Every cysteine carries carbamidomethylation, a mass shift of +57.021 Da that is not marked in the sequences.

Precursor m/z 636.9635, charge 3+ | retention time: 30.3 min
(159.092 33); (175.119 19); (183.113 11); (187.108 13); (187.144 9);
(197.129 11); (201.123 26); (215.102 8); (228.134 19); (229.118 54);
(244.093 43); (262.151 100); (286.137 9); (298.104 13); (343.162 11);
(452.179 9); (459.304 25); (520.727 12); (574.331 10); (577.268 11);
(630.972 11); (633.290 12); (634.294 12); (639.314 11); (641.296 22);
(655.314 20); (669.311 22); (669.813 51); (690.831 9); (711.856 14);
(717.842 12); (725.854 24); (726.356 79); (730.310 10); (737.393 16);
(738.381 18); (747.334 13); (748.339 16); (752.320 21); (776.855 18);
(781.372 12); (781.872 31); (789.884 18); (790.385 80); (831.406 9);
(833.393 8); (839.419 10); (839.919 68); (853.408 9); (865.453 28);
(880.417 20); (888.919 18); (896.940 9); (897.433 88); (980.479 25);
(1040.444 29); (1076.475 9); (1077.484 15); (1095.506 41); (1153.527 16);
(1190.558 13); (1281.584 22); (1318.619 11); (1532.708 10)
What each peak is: 159.092 is imm(W); 244.093 is b3; 286.137 is int IGD; 459.304 is y4; 574.331 is y5; 641.296 is y11(2+); 690.831 is y12(2+); 737.393 is y6; 748.339 is y13(2+); 776.855 is y14(2+); 833.393 is y15(2+); 865.453 is y8; 888.919 is y16-18(2+); 980.479 is y9; 1095.506 is y10; 1281.584 is y11
Top candidate: GGEIGDVWDDGAYDGVRK (confidence 99%)
Chemical formula: C82H121N23O30
Precursor error: +1.9 ppm
Protein's organism: Arabidopsis thaliana
Observed mass: 1907.869 Da
Apparently also in the isolation window: QGEATLGVICKDEFGER (3+, m/z 636.98): 175.119 is y1; 752.320 is y6; 880.417 is y7; 1040.444 is y8; 1153.527 is y9

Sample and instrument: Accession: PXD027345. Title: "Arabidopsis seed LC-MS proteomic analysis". The biological source of the sample is Arabidopsis thaliana. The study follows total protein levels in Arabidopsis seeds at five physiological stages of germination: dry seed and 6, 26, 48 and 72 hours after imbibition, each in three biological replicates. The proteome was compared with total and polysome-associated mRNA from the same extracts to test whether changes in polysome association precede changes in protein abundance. Conditions of this sample: strain: Columbia-0; material: germinating seeds; genotype: wild type; extract: total protein, chloroform/methanol precipitation, tryptic digest. The proteins were cleaved with trypsin. Instrument: Q Exactive HF, HCD.